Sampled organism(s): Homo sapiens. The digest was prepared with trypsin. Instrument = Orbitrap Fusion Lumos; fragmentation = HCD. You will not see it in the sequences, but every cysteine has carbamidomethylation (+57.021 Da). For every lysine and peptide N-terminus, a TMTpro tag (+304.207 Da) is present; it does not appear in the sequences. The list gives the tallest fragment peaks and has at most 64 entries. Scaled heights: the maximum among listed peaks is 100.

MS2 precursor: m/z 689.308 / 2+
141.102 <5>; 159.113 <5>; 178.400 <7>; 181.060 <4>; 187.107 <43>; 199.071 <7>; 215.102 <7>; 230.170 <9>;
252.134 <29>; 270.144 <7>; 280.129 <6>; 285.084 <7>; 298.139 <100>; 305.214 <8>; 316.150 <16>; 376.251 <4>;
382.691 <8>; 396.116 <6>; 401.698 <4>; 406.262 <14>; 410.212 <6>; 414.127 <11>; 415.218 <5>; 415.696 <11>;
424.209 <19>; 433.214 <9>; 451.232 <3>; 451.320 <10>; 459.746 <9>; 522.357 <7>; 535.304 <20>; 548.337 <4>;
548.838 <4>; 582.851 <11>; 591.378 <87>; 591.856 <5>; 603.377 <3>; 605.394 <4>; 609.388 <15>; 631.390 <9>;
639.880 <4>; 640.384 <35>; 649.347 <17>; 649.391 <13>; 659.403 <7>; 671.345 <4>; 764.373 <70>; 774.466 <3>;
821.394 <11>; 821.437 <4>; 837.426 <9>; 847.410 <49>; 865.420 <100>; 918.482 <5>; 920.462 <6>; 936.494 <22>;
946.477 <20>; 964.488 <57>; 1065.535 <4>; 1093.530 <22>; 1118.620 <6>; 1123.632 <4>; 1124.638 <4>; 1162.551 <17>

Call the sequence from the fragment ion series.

Given a precursor m/z of 689.308 and a charge of 2+, the neutral mass equals 1376.601 Da.

b ladder as read from the N-terminus, with a proton (1.007) as the base:
b1 406.262: +405.255 = T with the terminal +304.21
b2 535.304: +129.042 = E
b3 649.347: +114.043 = N
b4 764.373: +115.026 = D
b5 865.420: +101.047 = T
b6 964.488: +99.068 = V
b7 1093.530: +129.042 = E
The whole peptide (MH+ - H2O) lies 266.07 above the last b ion, matching residues not identified by this step

The steps fix TENDTVE(266.07 Da), where a mass stands for residues that they leave open.

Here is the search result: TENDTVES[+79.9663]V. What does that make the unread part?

- S[+79.9663]V: calculated 266.067, observed 266.07
Total: 1376.603 Da calculated, 1376.601 Da from the precursor.

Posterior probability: 99%
Peak labels: {"y2-H3PO4": 187.11, "y2": 285.08, "whole tag": 305.21, "y3-H3PO4": 316.15, "y3-H2O": 396.12, "b1": 406.26, "y3": 414.13, "y4-H3PO4": 415.22, "b2": 535.30, "b3": 649.35, "b4": 764.37, "a5": 837.43, "b5-H2O": 847.41, "b5": 865.42, "a6": 936.49, "b6-H2O": 946.48, "b6": 964.49, "a7": 1065.54, "b7": 1093.53, "b8-H3PO4": 1162.55}